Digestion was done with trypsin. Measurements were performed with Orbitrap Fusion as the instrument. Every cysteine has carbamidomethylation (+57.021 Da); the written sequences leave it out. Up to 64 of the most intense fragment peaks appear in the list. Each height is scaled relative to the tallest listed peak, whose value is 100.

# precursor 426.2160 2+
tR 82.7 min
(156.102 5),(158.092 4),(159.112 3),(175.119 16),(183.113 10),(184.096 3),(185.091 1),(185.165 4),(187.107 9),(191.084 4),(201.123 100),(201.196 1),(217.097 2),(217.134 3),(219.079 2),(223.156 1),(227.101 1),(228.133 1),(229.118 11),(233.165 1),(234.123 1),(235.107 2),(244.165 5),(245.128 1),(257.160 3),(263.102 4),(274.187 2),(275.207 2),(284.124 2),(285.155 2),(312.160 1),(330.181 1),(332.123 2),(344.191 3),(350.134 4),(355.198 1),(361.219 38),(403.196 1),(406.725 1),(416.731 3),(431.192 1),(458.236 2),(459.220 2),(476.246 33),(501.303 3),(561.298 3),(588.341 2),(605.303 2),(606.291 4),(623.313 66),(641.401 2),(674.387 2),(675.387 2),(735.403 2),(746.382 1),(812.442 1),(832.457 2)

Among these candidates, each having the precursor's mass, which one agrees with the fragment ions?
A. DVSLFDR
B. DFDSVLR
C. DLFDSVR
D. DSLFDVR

Best fit: C
In terms of matched b and y ions, the counts are 1 for A, 2 for B, 7 for C and 2 for D.

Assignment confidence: 0.99
Annotation: 158.09 [y1-NH3], 159.11 [int(SV-CO)], 175.12 [y1], 187.11 [int(SV)], 201.12 [a2], 229.12 [b2], 235.11 [int(FD-CO)], 257.16 [y2-NH3], 263.10 [int(FD)], 274.19 [y2], 312.16 [y5 2+], 332.12 [int(FDS-H2O)], 344.19 [y3-NH3], 350.13 [int(FDS)], 361.22 [y3], 458.24 [y4-H2O], 459.22 [y4-NH3], 476.25 [y4], 605.30 [y5-H2O], 606.29 [y5-NH3], 623.31 [y5]